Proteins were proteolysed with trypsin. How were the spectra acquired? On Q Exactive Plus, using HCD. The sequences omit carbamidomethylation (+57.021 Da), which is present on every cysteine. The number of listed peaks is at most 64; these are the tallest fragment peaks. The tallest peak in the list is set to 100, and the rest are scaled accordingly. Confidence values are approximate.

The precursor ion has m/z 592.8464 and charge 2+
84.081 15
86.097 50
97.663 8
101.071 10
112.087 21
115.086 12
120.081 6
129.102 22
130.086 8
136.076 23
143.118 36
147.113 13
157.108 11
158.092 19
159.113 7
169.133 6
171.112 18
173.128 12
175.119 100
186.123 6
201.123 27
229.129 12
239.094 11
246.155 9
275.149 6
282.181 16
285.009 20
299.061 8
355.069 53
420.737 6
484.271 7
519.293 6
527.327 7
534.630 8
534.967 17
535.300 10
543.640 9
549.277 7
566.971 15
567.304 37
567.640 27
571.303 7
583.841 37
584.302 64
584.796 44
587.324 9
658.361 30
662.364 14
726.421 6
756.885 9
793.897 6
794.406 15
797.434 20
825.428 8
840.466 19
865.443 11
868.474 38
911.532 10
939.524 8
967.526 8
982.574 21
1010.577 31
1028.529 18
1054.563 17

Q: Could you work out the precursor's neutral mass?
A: It comes to 1183.678 Da, via (m/z − 1.00728) × 2.

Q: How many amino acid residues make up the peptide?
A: A total of 11 residues.

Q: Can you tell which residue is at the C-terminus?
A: Arginine (R).

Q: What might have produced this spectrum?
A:
- LSVARAQNVAR: 0.99

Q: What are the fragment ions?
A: 175.119 y1 | 246.155 y2 | 587.324 y5 | 658.361 y6 | 201.123 b2 | 527.327 b5 | 726.421 b7 | 840.466 b8 | 420.737 b8^2 | 1010.577 b10 | 157.108 y1-H2O | 158.092 y1-NH3 | 229.129 y2-NH3 | 797.434 y7-NH3 | 868.474 y8-NH3 | 484.271 y9-NH3^2 | 1054.563 y10-NH3 | 282.181 b3-H2O | 173.128 a2 | 982.574 a10 | 583.841 precursor-H2O^2 | 143.118 int VA-CO | 171.112 int VA | 86.097 imm. L/I | 101.071 imm. Q | 112.087 imm. R-NH3

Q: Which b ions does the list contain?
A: b2, b5, b7, b8 and b10.